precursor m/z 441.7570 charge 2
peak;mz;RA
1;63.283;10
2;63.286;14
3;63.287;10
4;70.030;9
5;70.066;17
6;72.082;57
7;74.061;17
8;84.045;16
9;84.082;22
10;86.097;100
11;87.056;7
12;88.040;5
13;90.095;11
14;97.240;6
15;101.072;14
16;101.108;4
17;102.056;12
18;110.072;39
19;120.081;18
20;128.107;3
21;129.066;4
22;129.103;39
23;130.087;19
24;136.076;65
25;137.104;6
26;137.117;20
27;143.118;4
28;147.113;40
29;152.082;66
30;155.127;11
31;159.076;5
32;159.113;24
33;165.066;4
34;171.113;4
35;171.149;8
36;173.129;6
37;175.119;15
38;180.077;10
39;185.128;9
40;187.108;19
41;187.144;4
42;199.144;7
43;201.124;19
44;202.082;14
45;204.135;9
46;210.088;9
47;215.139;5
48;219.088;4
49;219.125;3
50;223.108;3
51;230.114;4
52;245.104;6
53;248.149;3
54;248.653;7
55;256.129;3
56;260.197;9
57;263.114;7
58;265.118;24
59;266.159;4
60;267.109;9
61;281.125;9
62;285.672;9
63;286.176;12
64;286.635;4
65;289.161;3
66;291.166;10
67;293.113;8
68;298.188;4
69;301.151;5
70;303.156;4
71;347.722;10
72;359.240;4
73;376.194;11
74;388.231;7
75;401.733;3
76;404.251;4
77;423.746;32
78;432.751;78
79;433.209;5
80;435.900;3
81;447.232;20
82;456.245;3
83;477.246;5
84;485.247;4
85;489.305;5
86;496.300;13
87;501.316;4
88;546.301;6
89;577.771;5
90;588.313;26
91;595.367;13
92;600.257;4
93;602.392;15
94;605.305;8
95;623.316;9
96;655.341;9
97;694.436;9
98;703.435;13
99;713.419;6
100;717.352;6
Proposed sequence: (ac)-HTITQIK [good, 85%]; else something unlisted [speculative, 15%]
Mods: acetylation on the N-terminus
Theoretical neutral mass: 881.4971 Da
Precursor mass error: +2.7 ppm
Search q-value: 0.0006
Protein match: Chaperonin containing TCP1 subunit 6 (CCT6, Q9VXQ5)
Measured neutral mass: 881.499 Da
Residues the ladder does not order: T4-Q5
Assigned peaks:
| m/z | ion |
|---|---|
| 147.113 | y(1) |
| 260.197 | y(2) |
| 489.305 | y(4) |
| 602.392 | y(5) |
| 703.435 | y(6) |
| 180.077 | b(1) |
| 281.125 | b(2) |
| 623.316 | b(5) |
| 129.103 | y(1)-H2O |
| 130.087 | y(1)-NH3 |
| 263.114 | b(2)-H2O |
| 376.194 | b(3)-H2O |
| 477.246 | b(4)-H2O |
| 605.305 | b(5)-H2O |
| 303.156 | b(5)-H2O++ |
| 152.082 | a(1) |
| 432.751 | p-H2O++ |
| 74.061 | imm(T) |
| 84.045 | imm(Q-NH3) |
| 84.082 | imm(K-NH3) |
| 86.097 | imm(L/I) |
| 101.072 | imm(Q) |
| 101.108 | imm(K) |
| 110.072 | imm(H) |

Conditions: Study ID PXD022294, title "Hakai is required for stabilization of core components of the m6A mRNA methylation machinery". The sample derives from Drosophila melanogaster. Sample conditions: strain: S2R+; material: cells; silac mix: Hakai knockdown (heavy) vs lacZ control knockdown (light), forward. The protease here was trypsin. Fragmentation by HCD; spectra measured on Q Exactive Plus.